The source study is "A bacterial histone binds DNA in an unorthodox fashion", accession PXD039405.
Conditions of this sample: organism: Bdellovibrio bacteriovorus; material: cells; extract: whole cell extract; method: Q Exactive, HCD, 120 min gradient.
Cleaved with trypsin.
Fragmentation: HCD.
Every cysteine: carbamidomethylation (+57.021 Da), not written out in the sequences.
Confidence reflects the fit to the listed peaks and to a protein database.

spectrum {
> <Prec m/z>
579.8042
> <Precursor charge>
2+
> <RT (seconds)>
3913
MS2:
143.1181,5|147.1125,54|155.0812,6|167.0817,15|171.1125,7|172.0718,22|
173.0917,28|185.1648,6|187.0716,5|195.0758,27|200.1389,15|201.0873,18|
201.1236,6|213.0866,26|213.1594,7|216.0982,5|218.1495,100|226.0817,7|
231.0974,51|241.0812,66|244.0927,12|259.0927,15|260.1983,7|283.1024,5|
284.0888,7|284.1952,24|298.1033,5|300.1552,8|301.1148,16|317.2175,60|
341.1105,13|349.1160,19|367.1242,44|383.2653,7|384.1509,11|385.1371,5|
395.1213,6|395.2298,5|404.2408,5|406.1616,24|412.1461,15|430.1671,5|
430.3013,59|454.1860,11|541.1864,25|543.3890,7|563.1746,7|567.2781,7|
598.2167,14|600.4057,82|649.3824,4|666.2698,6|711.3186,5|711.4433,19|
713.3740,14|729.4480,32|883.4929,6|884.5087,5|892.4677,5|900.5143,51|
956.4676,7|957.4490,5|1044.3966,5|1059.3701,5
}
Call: EEGNEGILVAK
Estimated confidence: 0.99
Modified residues: none
Calculated mass: 1157.5928 Da
Mass error: +0.9 ppm
Intensity explained: 68%
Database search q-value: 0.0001
Source protein: Class III signal peptide-containing protein (B9G79_05695, A0A1Z3N6L6)
Residues: 33-43
Precursor neutral mass: 1157.594 Da
Peak assignments: {"143.1181": "internal-GI-28", "147.1125": "y1", "171.1125": "internal-GI", "172.0718": "internal-GN", "185.1648": "internal-LV-28", "187.0716": "internal-EG", "200.1389": "y2-18", "201.1236": "y2-17", "213.1594": "internal-LV", "216.0982": "internal-NE-28", "218.1495": "y2", "226.0817": "internal-NE-18", "231.0974": "a2", "241.0812": "b2-18", "244.0927": "internal-NE", "259.0927": "b2", "283.1024": "internal-EGN-18", "284.1952": "internal-GIL", "298.1033": "b3-18", "300.1552": "internal-EGI", "301.1148": "internal-EGN", "317.2175": "y3", "383.2653": "internal-GILV", "412.1461": "b4-18", "430.3013": "y4", "541.1864": "b5-18", "543.3890": "y5", "600.4057": "y6", "711.4433": "y7-18", "729.4480": "y7", "883.4929": "y9-17", "900.5143": "y9"}